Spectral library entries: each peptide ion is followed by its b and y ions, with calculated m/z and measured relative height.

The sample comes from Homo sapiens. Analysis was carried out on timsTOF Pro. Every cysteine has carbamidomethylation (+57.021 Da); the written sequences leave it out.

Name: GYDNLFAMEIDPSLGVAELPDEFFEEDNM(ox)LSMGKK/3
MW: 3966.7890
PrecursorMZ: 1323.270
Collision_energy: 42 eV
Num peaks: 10
450.162 91 b4+
563.246 59 b5+
781.352 64 b7+
966.921 75 y16++
1041.435 66 b9+
1154.519 10 b10+
1350.133 100 y24++
1407.646 59 y25++
1464.188 33 y26++
1629.748 10 y29++

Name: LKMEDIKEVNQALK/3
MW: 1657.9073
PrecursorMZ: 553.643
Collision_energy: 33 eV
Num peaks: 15
260.197 36 y2+
331.234 29 y3+
459.293 26 y4+
502.269 15 b4+
573.336 14 y5+
617.296 26 b5+
672.404 22 y6+
700.366 20 b12++
709.371 100 y12++
730.380 49 b6+
773.419 31 y13++
801.446 18 y7+
929.541 11 y8+
1042.625 19 y9+
1200.629 4 b10+

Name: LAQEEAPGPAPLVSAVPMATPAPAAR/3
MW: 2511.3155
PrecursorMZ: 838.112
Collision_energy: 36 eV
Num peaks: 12
491.761 99 y10++
571.272 100 b5+
582.336 71 y6+
642.309 78 b6+
683.383 58 y7+
754.421 88 y8+
885.461 66 y9+
893.436 82 b9+
964.473 93 b10+
982.514 73 y10+
1273.679 45 b13+
1530.816 66 b16+

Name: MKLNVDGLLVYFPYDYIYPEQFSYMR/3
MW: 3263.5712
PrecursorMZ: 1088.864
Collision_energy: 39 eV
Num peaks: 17
469.223 22 y3+
529.242 69 y8++
556.255 23 y4+
610.774 65 y9++
701.365 69 b6+
703.323 100 y5+
884.953 72 b15++
936.419 59 y14++
960.424 45 y7+
966.484 62 b16++
1009.953 57 y15++
1023.026 66 b17++
1057.477 100 y8+
1091.485 79 y16++
1104.558 56 b18++
1220.541 6 y9+
1393.755 63 b12+

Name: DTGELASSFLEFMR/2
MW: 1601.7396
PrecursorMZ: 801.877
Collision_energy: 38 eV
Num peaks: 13
403.146 67 b4+
453.228 79 y3+
516.230 48 b5+
582.270 52 y4+
587.267 46 b6+
674.299 38 b7+
695.354 100 y5+
842.423 60 y6+
908.400 13 b9+
929.455 53 y7+
1016.487 98 y8+
1087.524 83 y9+
1200.608 71 y10+

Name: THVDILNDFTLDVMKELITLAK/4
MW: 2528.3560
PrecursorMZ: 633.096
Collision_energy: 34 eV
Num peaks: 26
239.114 24 b2+
331.234 25 y3+
338.182 43 b3+
432.282 52 y4+
453.209 72 b4+
454.727 41 b8++
458.297 39 y8++
545.366 30 y5+
566.293 100 b5+
573.352 34 y10++
630.865 31 y11++
658.450 20 y6+
679.377 39 b6+
687.407 71 y12++
737.931 34 y13++
787.492 25 y7+
793.420 9 b7+
811.465 28 y14++
868.979 19 y15++
908.447 23 b8+
915.587 26 y8+
926.000 18 y16++
1046.628 19 y9+
1055.516 33 b9+
1260.723 17 y11+
1474.855 8 y13+

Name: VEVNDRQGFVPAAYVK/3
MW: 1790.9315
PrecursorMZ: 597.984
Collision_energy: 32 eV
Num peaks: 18
229.118 100 b2+
324.689 100 y6++
409.245 61 y3+
480.282 43 y4+
523.257 61 b9++
551.319 55 y5+
618.348 30 y11++
648.372 60 y6+
675.862 53 y12++
713.358 30 b6+
732.883 81 y13++
747.440 41 y7+
773.886 51 b14++
782.418 51 y14++
846.939 50 y15++
898.438 47 b8+
1045.506 22 b9+
1144.575 25 b10+

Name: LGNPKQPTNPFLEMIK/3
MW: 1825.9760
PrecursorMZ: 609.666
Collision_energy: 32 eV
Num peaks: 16
391.237 51 y3+
418.735 55 b8++
439.246 56 y7++
496.268 100 y8++
510.303 40 b5+
520.280 55 y4+
633.364 53 y5+
638.362 46 b6+
771.921 44 y13++
780.432 41 y6+
836.462 44 b8+
877.485 37 y7+
950.505 28 b9+
991.528 36 y8+
1092.576 38 y9+
1189.629 18 y10+

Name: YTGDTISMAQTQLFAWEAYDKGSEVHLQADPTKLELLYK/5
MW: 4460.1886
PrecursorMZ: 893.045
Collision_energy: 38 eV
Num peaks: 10
265.118 97 b2+
322.140 50 b3+
552.837 82 y9++
651.298 27 b6+
766.440 36 y13++
834.970 100 y14++
869.371 80 b8+
1142.613 13 y20++
1297.573 24 b12+
1324.184 62 y23++

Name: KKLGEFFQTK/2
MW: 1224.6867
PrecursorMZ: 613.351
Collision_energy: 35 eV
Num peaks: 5
257.197 100 b2+
670.356 51 y5+
856.420 17 y7+
969.504 99 y8+
1097.599 38 y9+